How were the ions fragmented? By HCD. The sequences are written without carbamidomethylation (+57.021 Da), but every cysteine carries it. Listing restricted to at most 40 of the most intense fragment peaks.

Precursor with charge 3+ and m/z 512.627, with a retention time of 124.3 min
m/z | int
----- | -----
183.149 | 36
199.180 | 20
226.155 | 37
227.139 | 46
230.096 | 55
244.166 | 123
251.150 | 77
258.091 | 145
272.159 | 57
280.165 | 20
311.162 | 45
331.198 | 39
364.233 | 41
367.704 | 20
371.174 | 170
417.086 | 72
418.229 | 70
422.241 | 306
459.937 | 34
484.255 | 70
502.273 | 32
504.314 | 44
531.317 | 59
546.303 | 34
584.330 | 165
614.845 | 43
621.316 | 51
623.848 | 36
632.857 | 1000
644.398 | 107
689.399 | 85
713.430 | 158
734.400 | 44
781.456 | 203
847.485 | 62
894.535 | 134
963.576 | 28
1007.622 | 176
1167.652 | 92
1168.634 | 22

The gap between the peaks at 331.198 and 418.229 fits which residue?
That is a gap of 87.031, so it matches serine (S) (residue mass 87.032).

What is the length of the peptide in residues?
Residue count: 14.

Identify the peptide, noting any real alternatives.
SALPCLLHLLSSPK
Estimated confidence: 99%
Alternative assignments: none close

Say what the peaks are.
244.166 is y2 | 331.198 is y3 | 418.229 is y4 | 531.317 is y5 | 644.398 is y6 | 781.456 is y7 | 894.535 is y8 | 1007.622 is y9 | 504.314 is y9^2 | 1167.652 is y10 | 584.330 is y10^2 | 632.857 is y11^2 | 422.241 is y11^3 | 689.399 is y12^2 | 459.937 is y12^3 | 272.159 is b3 | 226.155 is y2-18 | 227.139 is y2-17 | 623.848 is y11-18^2 | 230.096 is PC-28 internal | 251.150 is LH internal | 258.091 is PC internal | 364.233 is LLH internal | 371.174 is LPC internal | 484.255 is LPCL internal | 621.316 is PCLLH internal | 734.400 is PCLLHL internal